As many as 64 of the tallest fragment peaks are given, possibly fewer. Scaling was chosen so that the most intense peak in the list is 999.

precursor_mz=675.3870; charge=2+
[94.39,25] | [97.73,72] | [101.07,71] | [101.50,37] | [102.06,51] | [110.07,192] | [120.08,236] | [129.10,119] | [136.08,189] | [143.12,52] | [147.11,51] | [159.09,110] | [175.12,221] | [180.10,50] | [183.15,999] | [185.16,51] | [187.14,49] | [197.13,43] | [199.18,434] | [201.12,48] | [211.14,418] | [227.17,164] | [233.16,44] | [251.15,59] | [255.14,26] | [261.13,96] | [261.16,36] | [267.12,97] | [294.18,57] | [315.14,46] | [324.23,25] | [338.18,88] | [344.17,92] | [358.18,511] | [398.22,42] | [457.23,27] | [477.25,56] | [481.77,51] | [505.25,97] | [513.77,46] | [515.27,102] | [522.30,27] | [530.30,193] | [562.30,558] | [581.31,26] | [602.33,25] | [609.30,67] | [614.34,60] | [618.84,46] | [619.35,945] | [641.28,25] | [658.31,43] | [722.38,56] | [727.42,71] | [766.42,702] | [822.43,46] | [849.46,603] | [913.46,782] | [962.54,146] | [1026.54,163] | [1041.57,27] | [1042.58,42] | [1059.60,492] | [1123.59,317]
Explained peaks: 175.12 = y1; 338.18 = y2; 522.30 = y4; 619.35 = y5; 766.42 = y6; 913.46 = y7; 457.23 = y7++; 1026.54 = y8; 513.77 = y8++; 1123.59 = y9; 562.30 = y9++; 618.84 = y10++; 227.17 = b2; 324.23 = b3; 602.33 = y5-NH3; 849.46 = y7-CH4SO; 962.54 = y8-CH4SO; 481.77 = y8-CH4SO++; 1059.60 = y9-CH4SO; 530.30 = y9-CH4SO++; 199.18 = a2; 183.15 = internal-LP-CO; 211.14 = internal-LP; 261.13 = internal-IM[Oxidation]; 358.18 = internal-PIM[Oxidation]; 505.25 = internal-PIM[Oxidation]F; 120.08 = imm F; 136.08 = imm Y
Proposed sequence: ILPIM[Oxidation]FPALYR
Certainty: 0.99
Alternatives: n/a
Modifications: oxidation on M5; Precursor error: +1.3 ppm; Intensity explained: 80%; Cleavages seen: 9 of 10; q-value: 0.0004; From protein: Serine/threonine-protein phosphatase 2A 56 kDa regulatory subunit (Ppp2r5d, Q7TNL5); Residues: 435-445; Protein's organism: Mus musculus; Observed mass: 1348.759 Da; Residues the ladder does not order: A8-L9

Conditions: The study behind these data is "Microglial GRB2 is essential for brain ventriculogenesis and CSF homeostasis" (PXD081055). The sample material stems from Mus musculus. The sample: material: whole brain; genotype: wild type (Grb2 fl/fl control). Enzyme used for proteolysis: trypsin. Setup: Q Exactive Plus, HCD.